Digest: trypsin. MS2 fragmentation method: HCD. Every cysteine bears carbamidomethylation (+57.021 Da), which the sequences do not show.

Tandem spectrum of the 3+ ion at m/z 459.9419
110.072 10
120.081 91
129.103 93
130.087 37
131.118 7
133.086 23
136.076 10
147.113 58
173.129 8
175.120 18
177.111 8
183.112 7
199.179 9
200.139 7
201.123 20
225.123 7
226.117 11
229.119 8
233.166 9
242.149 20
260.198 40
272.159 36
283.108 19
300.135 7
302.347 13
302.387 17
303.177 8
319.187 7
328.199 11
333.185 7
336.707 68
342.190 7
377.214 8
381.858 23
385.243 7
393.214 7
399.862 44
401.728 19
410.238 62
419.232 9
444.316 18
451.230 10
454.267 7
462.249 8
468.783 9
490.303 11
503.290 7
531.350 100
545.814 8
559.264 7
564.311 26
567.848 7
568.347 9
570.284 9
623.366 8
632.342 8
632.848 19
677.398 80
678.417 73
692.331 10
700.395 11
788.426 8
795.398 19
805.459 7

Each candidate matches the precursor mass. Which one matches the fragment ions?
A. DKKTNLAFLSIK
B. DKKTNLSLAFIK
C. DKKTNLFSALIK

Option C, DKKTNLFSALIK. b and y ion matches: 5 for A, 5 for B and 7 for C.

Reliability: confident, 99%
Peak labels: F immonium = 120.081; y1-H2O = 129.103; y1-NH3 = 130.087; y1 = 147.113; b2-H2O = 226.117; y2 = 260.198; internal SAL = 272.159; b6-NH3++ = 342.190; internal SALI = 385.243; internal LFSA = 419.232; y4 = 444.316; p-NH3+++ = 454.267; y5 = 531.350; y10++ = 567.848; y10++ isotope = 568.347; b5-NH3 = 570.284; y6 = 678.417; b6 = 700.395